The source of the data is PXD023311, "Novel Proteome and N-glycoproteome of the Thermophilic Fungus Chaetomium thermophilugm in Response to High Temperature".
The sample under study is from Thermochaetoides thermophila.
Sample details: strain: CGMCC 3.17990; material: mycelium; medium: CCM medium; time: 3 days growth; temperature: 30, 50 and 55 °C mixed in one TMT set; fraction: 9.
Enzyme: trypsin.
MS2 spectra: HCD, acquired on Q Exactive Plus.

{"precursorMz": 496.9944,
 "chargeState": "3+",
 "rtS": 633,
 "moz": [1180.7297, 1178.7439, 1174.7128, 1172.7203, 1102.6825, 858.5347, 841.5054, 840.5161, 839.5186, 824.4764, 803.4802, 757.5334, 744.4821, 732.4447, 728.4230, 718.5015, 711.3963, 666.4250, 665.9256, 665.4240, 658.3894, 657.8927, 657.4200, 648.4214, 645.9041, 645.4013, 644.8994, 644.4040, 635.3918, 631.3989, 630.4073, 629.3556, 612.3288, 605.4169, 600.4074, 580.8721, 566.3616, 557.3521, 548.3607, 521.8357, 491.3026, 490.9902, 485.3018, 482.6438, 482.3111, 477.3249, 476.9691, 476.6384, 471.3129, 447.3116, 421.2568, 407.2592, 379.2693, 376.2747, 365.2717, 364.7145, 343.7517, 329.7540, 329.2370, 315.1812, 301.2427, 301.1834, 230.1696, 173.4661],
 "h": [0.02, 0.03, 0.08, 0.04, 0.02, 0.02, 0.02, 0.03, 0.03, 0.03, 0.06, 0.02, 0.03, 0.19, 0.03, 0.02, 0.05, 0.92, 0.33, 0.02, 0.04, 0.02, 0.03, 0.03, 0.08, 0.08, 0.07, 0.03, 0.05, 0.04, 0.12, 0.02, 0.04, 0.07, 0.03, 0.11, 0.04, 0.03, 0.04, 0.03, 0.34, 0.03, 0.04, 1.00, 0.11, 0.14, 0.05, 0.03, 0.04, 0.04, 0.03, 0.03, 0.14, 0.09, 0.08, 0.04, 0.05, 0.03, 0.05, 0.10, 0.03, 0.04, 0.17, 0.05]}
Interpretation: (+229.16)-VK(+229.16)APSTAK(+229.16) - 0.99
Chemical formula: C59[13C]12H124N13[15N]3O17 | Calculated mass: 1487.9644 Da | Precursor error: -2.0 ppm | Cleavages seen: 7 of 7 | Protein: D-xylose 1-dehydrogenase (NADP(+), D-xylono-1,5-lactone-forming) (CTHT_0008410, G0S017) | Order not fixed by the main ion series: none
Identified fragments:
* 230.1696 = cleaved tag
* 301.2427 = a1+
* 329.2370 = b1+
* 343.7517 = b2++
* 376.2747 = y1+
* 379.2693 = b3++
* 447.3116 = y2+
* 471.3129 = b5++
* 490.9902 = precursor-H2O+++
* 521.8357 = b6++
* 548.3607 = y3+
* 557.3521 = b7++
* 580.8721 = y7++
* 635.3918 = y4+
* 732.4447 = y5+
* 757.5334 = b3+
* 803.4802 = y6+